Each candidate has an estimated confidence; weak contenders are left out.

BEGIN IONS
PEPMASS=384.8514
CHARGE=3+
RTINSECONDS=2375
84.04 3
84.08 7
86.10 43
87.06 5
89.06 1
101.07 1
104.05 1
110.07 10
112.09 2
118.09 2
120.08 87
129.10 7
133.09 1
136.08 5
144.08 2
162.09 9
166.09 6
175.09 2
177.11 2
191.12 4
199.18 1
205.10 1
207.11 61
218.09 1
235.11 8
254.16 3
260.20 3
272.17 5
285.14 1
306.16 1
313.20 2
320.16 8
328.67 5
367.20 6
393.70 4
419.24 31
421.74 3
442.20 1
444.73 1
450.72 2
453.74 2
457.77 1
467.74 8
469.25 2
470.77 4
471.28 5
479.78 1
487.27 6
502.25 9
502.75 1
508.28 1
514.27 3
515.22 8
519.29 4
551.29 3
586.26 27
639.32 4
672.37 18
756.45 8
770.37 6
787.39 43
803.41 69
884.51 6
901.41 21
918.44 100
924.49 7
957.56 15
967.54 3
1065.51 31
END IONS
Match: SFDFHGRRM
Posterior probability: 0.99
Modifications: none; Elemental formula: C50H73N17O13S; Precursor mass error: +2.5 ppm; Share of listed intensity explained: 55%; Bonds covered: 6 of 8; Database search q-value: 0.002; Source protein: Nucleoporin SEH1 (SEH1L, Q96EE3); Measured neutral mass: 1151.532 Da; Order not fixed by the main ion series: G6-R7, R8-M9
Peak identities: y2 = 306.16; y4 = 519.29; y5++ = 328.67; y6 = 803.41; y7 = 918.44; y8 = 1065.51; b2 = 235.11; y5-NH3 = 639.32; y5-NH3++ = 320.16; y6-NH3++ = 393.70; y7-NH3 = 901.41; y7-H2O++ = 450.72; a2 = 207.11; int. FH = 285.14; Imm-M = 104.05; Imm-H = 110.07; Imm-R-NH3 = 112.09; Imm-F = 120.08

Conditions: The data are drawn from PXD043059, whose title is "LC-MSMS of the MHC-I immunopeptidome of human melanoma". The analysed material came from Homo sapiens. Recorded for this sample: extract: MHC class I immunoprecipitated peptides. Protease treatment was omitted before the peptides were measured. Instrument for these spectra: orbitrap.